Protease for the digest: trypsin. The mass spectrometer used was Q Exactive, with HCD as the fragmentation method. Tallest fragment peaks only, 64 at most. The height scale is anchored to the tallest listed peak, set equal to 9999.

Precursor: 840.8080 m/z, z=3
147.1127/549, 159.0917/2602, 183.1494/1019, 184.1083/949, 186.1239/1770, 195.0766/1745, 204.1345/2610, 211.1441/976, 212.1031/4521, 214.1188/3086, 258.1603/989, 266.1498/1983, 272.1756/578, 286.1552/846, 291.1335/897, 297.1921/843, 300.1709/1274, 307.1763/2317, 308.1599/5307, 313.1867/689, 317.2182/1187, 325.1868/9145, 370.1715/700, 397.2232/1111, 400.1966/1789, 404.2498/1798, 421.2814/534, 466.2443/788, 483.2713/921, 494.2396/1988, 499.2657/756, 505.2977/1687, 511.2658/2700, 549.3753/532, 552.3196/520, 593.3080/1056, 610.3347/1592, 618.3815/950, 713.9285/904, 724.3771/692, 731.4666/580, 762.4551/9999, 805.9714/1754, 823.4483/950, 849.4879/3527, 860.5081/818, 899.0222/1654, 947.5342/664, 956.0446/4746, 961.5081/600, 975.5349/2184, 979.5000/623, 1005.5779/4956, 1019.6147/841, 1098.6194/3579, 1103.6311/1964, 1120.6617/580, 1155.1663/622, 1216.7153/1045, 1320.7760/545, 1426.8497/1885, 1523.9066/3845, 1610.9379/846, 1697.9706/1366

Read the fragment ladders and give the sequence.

Neutral precursor mass: 2519.402 Da, from m/z 840.8080 at charge 3+.

The y ions, taken from the C-terminus, build up from water plus a proton (19.018):
y1 147.1127: +128.0949 = K
y2 204.1345: +57.0218 = G
y3 317.2182: +113.0837 = L/I
y4 404.2498: +87.0316 = S
y5 505.2977: +101.0479 = T
y6 618.3815: +113.0838 = L/I
y7 731.4666: +113.0851 = L/I
y8 860.5081: +129.0415 = E
y9 975.5349: +115.0268 = D
y10 1103.6311: +128.0962 = K
y11 1216.7153: +113.0842 = L/I
y13 1426.8497: +210.1344 = a mass that would fit L/I + P
y14 1523.9066: +97.0569 = P
y15 1610.9379: +87.0313 = S
y16 1697.9706: +87.0327 = S
Difference between MH+ and the last y ion: 822.44 = an unresolved gap

b ladder, starting at 1.007 for a proton, read from the N-terminus:
b2 212.1031: +211.0958 = a mass that would fit N + P
b3 325.1868: +113.0837 = L/I
b4 511.2658: +186.0790 = W
b5 610.3347: +99.0689 = V
b6 724.3771: +114.0424 = N
b7 823.4483: +99.0712 = V

Partial sequence: (211.0958 Da)LWVNVSSP(210.1344 Da)LKDELLTSLGK. Leu and Ile weigh the same, so both are written L.

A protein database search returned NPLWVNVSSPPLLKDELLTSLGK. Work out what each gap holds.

211.0958 Da is NP, whose residues add up to 211.096.
210.1344 Da is PL, whose residues add up to 210.137.
The peptide's calculated mass is 2519.400 Da.

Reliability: 99%
Explained peaks: 147.11 [y1], 159.09 [immonium W], 183.15 [internal PL-CO], 184.11 [a2], 186.12 [y2-H2O], 195.08 [b2-NH3], 204.13 [y2], 211.14 [internal PL], 212.10 [b2], 214.12 [internal VN], 258.16 [internal WV-CO], 272.18 [internal LW-CO], 286.16 [internal WV], 297.19 [a3], 300.17 [internal LW], 307.18 [b3-H2O], 308.16 [b3-NH3], 313.19 [internal VNV], 317.22 [y3], 325.19 [b3], 397.22 [internal PLW], 400.20 [internal WVN], 404.25 [y4], 421.28 [internal PPLL], 483.27 [a4], 494.24 [b4-NH3], 499.27 [internal WVNV], 505.30 [y5], 511.27 [b4], 549.38 [internal PPLLK], 552.32 [y10^2+], 593.31 [b5-NH3], 610.33 [b5], 618.38 [y6], 713.93 [y13^2+], 724.38 [b6], 731.47 [y7], 762.46 [y14^2+], 805.97 [y15^2+], 823.45 [b7], 849.49 [y16^2+], 860.51 [y8], 899.02 [y17^2+], 947.53 [y18-NH3^2+], 956.04 [y18^2+], 975.53 [y9], 979.50 [b9-H2O], 1005.58 [y19^2+], 1098.62 [y20^2+], 1103.63 [y10], 1155.17 [y21^2+], 1216.72 [y11], 1426.85 [y13], 1523.91 [y14], 1610.94 [y15], 1697.97 [y16]